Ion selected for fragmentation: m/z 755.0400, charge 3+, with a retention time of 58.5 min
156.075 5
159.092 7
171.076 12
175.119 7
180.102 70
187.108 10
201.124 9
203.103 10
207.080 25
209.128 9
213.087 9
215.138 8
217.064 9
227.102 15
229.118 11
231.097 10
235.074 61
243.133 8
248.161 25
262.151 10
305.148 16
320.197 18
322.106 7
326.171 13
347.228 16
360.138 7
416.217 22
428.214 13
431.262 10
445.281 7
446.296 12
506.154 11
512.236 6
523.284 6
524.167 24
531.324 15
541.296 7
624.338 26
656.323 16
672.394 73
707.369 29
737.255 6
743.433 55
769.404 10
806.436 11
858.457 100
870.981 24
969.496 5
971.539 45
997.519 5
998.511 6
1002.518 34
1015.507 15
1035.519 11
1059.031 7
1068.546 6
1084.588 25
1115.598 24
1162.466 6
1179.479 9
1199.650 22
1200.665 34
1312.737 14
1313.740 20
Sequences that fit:
#1 M(+15.99)SSSDPDSKIDLLDAPEVVTK (high)
PTMs: oxidation on M1
Mass error: +2.0 ppm
Backbone bonds with an ion: 13 of 20
Source protein: Tyrosine--tRNA ligase (SMACR_05150, A0A8S8ZM13)
Location: 242-262
Fragment matches: 171.08 [b2-CH4SO], 201.12 [internal VT], 207.08 [a2], 213.09 [internal DP], 215.14 [y4-NH3^2], 217.06 [b2-H2O], 227.10 [internal PE], 229.12 [internal ID], 235.07 [b2], 248.16 [y2], 322.11 [b3], 326.17 [internal PEV], 347.23 [y3], 428.21 [internal PDSK], 446.30 [y4], 506.15 [b5-H2O], 524.17 [b5], 541.30 [internal PDSKI], 656.32 [internal PDSKID], 672.39 [y6], 743.43 [y7], 858.46 [y8], 971.54 [y9], 1162.47 [b11-NH3], 1179.48 [b11], 1199.65 [y11], 1312.74 [y12], 1313.74 [y12+i]
Probably mixed in: KHLEDVGQQLIEDNIVAVSR/3 at m/z 755.07, with 175.12 [y1], 262.15 [y2], 531.32 [y5], 1002.52 [y9], 1035.52 [b9], 1115.60 [y10]

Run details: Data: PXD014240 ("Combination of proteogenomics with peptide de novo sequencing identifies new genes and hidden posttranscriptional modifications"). The biological source of the sample is Sordaria macrospora. Sample conditions: strain: R19027 (wild type); genotype: wild type; genome: PRJNA391581; material: mycelium; time: 7 days; medium: BMM liquid medium; method: trypsin digestion, pH 8. The proteins underwent trypsin digestion.